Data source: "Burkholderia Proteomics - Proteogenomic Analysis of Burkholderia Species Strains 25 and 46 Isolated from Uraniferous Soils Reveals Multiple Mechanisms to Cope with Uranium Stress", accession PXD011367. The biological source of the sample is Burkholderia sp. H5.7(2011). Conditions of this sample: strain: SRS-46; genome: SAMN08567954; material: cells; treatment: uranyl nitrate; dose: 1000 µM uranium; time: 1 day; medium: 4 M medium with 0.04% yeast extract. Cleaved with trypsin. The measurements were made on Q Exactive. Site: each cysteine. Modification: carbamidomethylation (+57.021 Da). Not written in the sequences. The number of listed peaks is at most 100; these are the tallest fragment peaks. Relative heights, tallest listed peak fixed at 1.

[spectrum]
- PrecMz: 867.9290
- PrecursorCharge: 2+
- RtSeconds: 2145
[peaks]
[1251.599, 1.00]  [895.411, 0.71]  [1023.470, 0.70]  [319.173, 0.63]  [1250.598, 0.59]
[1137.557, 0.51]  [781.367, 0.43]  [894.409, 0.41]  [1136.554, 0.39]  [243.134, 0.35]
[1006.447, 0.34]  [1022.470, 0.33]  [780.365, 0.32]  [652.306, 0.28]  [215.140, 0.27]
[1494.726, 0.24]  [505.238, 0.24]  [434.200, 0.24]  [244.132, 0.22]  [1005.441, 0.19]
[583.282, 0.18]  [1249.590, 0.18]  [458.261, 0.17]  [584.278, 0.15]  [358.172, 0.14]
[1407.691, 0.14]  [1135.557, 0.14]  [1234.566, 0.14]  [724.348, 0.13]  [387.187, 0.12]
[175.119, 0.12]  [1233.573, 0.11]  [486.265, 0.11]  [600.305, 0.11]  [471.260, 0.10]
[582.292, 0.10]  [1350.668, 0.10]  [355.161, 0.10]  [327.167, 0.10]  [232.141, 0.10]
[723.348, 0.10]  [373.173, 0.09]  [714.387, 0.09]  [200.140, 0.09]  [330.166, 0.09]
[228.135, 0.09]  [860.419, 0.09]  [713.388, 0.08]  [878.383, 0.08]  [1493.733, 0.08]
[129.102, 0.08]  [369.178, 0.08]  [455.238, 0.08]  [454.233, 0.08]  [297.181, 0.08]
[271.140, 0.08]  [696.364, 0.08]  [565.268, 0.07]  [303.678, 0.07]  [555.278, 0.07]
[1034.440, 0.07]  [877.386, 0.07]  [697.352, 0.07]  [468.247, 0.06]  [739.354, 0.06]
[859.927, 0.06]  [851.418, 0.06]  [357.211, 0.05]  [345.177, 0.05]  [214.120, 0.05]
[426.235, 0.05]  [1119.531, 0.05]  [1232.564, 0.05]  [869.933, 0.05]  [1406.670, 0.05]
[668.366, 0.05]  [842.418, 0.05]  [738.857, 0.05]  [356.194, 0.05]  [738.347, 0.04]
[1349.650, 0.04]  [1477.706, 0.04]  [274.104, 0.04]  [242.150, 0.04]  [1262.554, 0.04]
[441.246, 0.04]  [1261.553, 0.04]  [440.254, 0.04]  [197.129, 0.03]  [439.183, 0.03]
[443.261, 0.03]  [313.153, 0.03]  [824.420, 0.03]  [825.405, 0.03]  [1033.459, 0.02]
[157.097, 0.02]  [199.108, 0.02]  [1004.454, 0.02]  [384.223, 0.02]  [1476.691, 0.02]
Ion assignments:
mz,ion
175.119,y1
232.141,y2
319.173,y3
434.200,y4
505.238,y5
652.306,y6
723.348,y7
780.365,y8
894.409,y9
1022.470,y10
1135.557,y11
1249.590,y12
243.134,b2
330.166,b3
387.187,b4
600.305,b6
713.388,b7
877.386,y9-NH3
1004.454,y10-H2O
1005.441,y10-NH3
1232.564,y12-NH3
738.347,y15-NH3++
369.178,b4-H2O
468.247,b5-H2O
582.292,b6-H2O
583.282,b6-NH3
696.364,b7-NH3
824.420,b8-NH3
215.140,a2
271.140,int GVN
274.104,int ESG
356.194,int NLQ
358.172,int SGVN
373.173,int ESGV
384.223,int GVNL
Plausible peptides:
  LESGVNLQNGAFADSGR, 99%
Modifications: none
Molecular formula: C72H115N23O27
Matched intensity: 38%
Neutral mass: 1733.843 Da
Residues the ladder does not order: L1-E2